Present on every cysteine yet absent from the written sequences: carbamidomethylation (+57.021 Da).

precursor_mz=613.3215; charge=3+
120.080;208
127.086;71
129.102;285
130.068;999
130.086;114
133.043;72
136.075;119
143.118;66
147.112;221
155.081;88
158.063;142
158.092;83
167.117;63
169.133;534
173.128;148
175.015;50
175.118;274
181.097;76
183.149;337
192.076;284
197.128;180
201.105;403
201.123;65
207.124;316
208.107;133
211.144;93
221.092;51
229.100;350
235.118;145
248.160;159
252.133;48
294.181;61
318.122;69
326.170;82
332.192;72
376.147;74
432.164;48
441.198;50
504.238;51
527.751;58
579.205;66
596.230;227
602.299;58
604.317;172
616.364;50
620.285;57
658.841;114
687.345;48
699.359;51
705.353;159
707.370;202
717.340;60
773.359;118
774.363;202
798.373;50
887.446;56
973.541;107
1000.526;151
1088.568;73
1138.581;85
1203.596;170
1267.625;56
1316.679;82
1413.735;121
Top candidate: (+26.02)-MAPVPLDDSNRPASLTK
Match confidence: fairly confident
Modified residues: an acetaldehyde adduct on the N-terminus
Theoretical neutral mass: 1836.9404 Da
Mass error: +1.2 ppm
Cleavages seen: 10 of 16
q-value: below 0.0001
Protein match: Bcl-2-associated transcription factor 1 (BCLAF1, Q9NYF8)
Protein's organism: Homo sapiens
Order taken from the database: P3-V4, S9-R11, P12-L15
Explained peaks: 130.068 is a1+, 201.105 is a2+, 229.100 is b2+, 129.102 is y1-H2O+, 147.112 is y1+, 707.370 is y13++, 1203.596 is y11+, 248.160 is y2+, 158.063 is b1+, 1413.735 is y13+, 658.841 is y12++, 130.086 is y1-NH3+, 973.541 is y9+, 1316.679 is y12+, 326.170 is internal-PLD, 1088.568 is y10+, 294.181 is internal-PVP, 602.299 is y11++, 441.198 is internal-PLDD, 616.364 is y6+

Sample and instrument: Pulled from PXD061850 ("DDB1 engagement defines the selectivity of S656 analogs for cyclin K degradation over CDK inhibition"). The biological source of the sample is Homo sapiens. Conditions of this sample: strain: OCI-AML5; material: cells. The digestion used trypsin. The spectra come from Q Exactive HF, and fragmentation was by HCD.